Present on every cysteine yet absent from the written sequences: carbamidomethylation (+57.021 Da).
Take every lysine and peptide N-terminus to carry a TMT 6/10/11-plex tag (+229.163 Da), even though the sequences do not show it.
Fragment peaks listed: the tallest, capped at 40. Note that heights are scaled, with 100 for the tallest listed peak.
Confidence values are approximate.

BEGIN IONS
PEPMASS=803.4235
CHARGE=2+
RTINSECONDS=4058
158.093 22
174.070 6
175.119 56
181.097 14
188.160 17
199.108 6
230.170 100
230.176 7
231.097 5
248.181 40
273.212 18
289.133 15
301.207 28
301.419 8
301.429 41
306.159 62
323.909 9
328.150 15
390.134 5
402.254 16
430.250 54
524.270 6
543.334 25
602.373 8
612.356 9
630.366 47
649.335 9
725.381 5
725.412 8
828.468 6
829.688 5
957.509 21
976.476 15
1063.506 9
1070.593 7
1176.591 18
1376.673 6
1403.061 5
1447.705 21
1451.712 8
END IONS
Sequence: AELSPTELTEMR (prob. 99%)
Modifications: only the fixed ones
Formula: C65[13C]4H117N16[15N]O24S
Cleavages seen: 9 of 11
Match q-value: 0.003
Protein: Large ribosomal subunit protein mL39 (Mrpl39, Q9JKF7)
Measured neutral mass: 1604.832 Da
Termini: one end was not made by the enzyme
Peak assignments: 175.12 is y1, 306.16 is y2, 649.34 is y5, 976.48 is y8, 1063.51 is y9, 1176.59 is y10, 301.21 is b1, 430.25 is b2, 543.33 is b3, 630.37 is b4, 828.47 is b6, 957.51 is b7, 1070.59 is b8, 158.09 is y1-NH3, 289.13 is y2-NH3, 612.36 is b4-H2O, 273.21 is a1, 402.25 is a2, 602.37 is a4, 181.10 is int(PT-H2O), 199.11 is int(PT), 231.10 is int(TE), 328.15 is int(PTE), 230.17 is intact tag

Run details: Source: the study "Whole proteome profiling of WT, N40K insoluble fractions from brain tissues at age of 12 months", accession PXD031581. Organism of origin: Mus musculus. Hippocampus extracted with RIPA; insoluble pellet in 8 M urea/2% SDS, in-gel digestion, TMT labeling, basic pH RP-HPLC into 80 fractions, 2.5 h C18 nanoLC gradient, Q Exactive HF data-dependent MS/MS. Recorded for this sample: run type: fraction series; material: hippocampus; time: 12 months of age; extract: RIPA-insoluble fraction (8 M urea, 2% SDS); tmt mix: wild type and N40K transgenic; fraction: 29. Digestion was done with trypsin. Fragmentation: HCD; instrument: Q Exactive HF.